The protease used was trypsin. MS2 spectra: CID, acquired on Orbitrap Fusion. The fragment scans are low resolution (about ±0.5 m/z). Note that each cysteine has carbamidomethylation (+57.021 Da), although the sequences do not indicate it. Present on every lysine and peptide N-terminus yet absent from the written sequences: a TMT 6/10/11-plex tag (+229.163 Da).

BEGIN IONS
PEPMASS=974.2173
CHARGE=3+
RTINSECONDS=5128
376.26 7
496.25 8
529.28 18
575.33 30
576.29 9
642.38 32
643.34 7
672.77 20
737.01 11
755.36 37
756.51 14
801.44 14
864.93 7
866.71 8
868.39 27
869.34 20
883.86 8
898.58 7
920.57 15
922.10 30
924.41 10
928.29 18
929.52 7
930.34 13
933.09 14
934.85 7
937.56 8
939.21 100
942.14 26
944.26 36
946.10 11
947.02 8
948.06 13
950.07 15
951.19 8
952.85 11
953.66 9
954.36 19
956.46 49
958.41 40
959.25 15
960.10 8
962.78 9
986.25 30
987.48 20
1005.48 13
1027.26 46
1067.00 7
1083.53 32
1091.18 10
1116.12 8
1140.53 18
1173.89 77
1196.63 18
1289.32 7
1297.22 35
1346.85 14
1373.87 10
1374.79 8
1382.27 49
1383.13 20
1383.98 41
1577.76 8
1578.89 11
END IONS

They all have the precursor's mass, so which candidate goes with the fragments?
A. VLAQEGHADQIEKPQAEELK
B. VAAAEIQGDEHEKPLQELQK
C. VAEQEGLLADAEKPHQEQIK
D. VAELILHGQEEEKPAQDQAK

Choice D, VAELILHGQEEEKPAQDQAK.

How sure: firm, 99%
Fragment ions: 376.26 (y1), 575.33 (y3), 986.25 (y7), 737.01 (y9 2+), 930.34 (y12 2+), 958.41 (y13 2+), 1027.26 (y14 2+), 1083.53 (y15 2+), 1140.53 (y16 2+), 1196.63 (y17 2+), 864.93 (y19 3+), 529.28 (b3), 642.38 (b4), 755.36 (b5), 868.39 (b6), 1005.48 (b7), 1577.76 (b12), 1116.12 (b16 2+), 1173.89 (b17 2+), 801.44 (y10 2+ or y5-NH3), 576.29 (y3 isotope), 643.34 (b4 isotope), 756.51 (b5 isotope), 869.34 (b6 isotope)